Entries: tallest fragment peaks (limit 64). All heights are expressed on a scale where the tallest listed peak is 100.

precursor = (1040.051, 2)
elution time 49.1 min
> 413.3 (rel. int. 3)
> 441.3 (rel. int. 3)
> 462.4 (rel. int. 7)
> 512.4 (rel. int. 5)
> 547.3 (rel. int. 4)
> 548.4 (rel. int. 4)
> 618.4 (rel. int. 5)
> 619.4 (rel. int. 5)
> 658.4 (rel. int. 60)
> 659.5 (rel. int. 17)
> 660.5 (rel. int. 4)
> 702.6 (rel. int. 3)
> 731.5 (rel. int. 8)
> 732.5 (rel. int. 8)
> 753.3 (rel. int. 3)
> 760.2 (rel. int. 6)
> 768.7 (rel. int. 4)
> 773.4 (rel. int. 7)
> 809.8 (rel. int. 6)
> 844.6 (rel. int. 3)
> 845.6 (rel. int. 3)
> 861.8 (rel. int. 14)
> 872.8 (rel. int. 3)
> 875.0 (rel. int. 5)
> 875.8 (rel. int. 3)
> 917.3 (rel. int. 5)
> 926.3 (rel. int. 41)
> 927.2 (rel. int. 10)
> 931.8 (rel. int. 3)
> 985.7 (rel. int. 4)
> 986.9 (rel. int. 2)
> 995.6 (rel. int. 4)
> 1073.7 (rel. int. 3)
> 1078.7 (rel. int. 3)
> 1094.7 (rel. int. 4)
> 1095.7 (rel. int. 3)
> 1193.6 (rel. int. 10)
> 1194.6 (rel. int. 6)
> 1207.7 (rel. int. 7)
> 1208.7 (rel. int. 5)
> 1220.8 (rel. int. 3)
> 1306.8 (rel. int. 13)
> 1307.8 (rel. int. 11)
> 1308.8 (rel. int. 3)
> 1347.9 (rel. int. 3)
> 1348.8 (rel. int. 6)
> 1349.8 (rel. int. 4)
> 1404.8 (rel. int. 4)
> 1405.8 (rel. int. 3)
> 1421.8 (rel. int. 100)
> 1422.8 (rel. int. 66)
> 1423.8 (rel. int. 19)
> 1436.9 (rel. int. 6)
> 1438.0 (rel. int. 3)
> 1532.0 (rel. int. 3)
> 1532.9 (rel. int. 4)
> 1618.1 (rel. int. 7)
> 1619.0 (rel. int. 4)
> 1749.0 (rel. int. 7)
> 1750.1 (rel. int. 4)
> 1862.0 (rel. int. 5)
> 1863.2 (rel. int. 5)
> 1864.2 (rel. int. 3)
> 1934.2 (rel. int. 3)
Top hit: IDEYGFNRVIVDPVMIAK - 0.99
Modifications: none | Theoretical neutral mass: 2078.0870 Da | Matched intensity: 66% | Bond coverage: 10 of 17 | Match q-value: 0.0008 | From protein: Hydroxymethylpyrimidine/phosphomethylpyrimidine kinase (thiD, O31620) | Organism: Bacillus subtilis | Measured neutral mass: 2078.087 Da | Order not shown by the fragments: I1-D2, Y4-R8, P13-V14, A17-K18
Peak annotations: 462.4 is y4, 658.4 is y6 +PV, 773.4 is y7 +D, 985.7 is y9 +IV, 861.8 is y15^2, 926.3 is y16^2 +E, 995.6 is b8, 1094.7 is b9 +V, 1207.7 is b10 +I, 1306.8 is b11 +V, 1421.8 is b12 +D, 1749.0 is b15 +PVM, 1862.0 is b16 +I, 1404.8 is b12-NH3, 659.5 is y6+i, 986.9 is y9+i, 1095.7 is b9+i, 1208.7 is b10+i, 1307.8 is b11+i, 1405.8 is b12-NH3+i, 1422.8 is b12+i, 1750.1 is b15+i, 1863.2 is b16+i

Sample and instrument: Sample: Bacillus subtilis subsp. subtilis str. 168. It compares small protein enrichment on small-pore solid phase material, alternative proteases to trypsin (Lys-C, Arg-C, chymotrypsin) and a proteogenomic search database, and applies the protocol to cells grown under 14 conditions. Experimental condition: strain: 168 trp+; material: cells (intracellular proteins); extract: Lys-C digest; method: LTQ Orbitrap Elite, CID. The peptides come from proteins digested with trypsin. Fragmentation was carried out by CID. Fragment m/z values are accurate only to about 0.5.